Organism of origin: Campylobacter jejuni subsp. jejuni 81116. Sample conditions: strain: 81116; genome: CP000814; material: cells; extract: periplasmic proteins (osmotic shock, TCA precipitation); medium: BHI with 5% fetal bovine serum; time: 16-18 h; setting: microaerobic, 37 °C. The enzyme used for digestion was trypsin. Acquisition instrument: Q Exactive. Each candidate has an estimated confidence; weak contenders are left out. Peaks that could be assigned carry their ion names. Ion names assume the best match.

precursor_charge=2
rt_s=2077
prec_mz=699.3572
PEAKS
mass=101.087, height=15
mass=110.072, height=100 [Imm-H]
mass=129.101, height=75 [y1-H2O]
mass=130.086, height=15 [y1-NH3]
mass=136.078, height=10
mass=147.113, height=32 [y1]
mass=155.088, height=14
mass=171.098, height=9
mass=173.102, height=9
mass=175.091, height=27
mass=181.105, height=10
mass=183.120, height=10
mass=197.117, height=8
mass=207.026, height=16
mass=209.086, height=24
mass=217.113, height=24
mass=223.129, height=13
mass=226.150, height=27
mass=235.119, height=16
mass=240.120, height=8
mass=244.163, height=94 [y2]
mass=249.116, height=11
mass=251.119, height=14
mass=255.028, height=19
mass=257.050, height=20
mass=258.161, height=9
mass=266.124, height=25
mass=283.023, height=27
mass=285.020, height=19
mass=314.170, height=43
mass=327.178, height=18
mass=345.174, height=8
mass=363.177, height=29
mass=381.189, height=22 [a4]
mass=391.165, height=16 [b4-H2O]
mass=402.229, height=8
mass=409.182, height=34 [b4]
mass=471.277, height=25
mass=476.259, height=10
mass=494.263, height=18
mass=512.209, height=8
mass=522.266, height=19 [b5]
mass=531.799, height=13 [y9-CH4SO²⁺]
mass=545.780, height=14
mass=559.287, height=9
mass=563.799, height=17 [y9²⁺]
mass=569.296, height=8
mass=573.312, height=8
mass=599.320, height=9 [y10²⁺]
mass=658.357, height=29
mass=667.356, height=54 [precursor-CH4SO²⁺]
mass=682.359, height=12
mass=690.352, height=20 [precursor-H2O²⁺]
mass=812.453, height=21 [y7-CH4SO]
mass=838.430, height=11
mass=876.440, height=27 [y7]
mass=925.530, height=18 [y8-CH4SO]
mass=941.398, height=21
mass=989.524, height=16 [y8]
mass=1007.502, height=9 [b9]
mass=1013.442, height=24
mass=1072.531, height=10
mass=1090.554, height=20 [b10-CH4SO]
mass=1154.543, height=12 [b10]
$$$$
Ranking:
* EAAHLKDELM[Oxidation]PK 0.99
Modified residues: oxidation on M10
Explained intensity: 48%
Cleavages seen: 7 of 11
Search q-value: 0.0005
Source protein: Argininosuccinate synthase (argG, A8FL83)
Protein positions: 301-312
Observed mass: 1396.700 Da
Residues whose order the peaks leave open: E1-A2, K6-L9